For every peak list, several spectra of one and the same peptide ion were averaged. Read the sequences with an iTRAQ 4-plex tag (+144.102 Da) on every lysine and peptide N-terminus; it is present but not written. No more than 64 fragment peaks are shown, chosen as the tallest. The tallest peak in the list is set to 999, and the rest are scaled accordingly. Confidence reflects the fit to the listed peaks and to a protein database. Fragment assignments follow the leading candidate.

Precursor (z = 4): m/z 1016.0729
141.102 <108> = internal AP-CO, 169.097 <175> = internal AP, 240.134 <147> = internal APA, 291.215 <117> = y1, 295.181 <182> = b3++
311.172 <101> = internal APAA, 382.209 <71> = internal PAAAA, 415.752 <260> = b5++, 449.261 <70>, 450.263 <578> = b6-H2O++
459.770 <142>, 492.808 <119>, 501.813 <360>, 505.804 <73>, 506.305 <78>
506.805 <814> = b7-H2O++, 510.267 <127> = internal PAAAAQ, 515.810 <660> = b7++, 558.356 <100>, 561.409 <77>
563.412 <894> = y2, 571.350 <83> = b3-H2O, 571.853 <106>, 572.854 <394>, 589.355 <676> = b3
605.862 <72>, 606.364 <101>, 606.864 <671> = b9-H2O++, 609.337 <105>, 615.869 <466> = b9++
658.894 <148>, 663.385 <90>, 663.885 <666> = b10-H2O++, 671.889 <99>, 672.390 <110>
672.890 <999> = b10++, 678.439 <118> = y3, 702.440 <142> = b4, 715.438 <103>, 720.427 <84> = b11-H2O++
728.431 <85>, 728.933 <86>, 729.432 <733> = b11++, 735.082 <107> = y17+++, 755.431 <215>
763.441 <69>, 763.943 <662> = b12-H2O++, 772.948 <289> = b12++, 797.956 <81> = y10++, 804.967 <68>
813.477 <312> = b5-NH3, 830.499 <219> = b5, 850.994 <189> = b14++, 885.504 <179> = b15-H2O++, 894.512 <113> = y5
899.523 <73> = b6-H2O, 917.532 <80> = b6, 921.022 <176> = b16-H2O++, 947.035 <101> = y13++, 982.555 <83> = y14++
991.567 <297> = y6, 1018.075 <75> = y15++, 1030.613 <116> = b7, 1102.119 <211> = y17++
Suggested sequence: GKDIQSLLSNLSVGSAPAAAAQVTTEKPSEDKK (0.99)
Elemental formula: C162[13C]15H302N45[15N]5O57; Intensity explained: 81%; Order taken from the database: G1-D3, L8-S9, V13-G14, S15-A16, P17-A18, A21-V23, T24-K27, S29-E30

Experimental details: Sample origin: Plasmodium falciparum. The spectra were recorded with HCD fragmentation.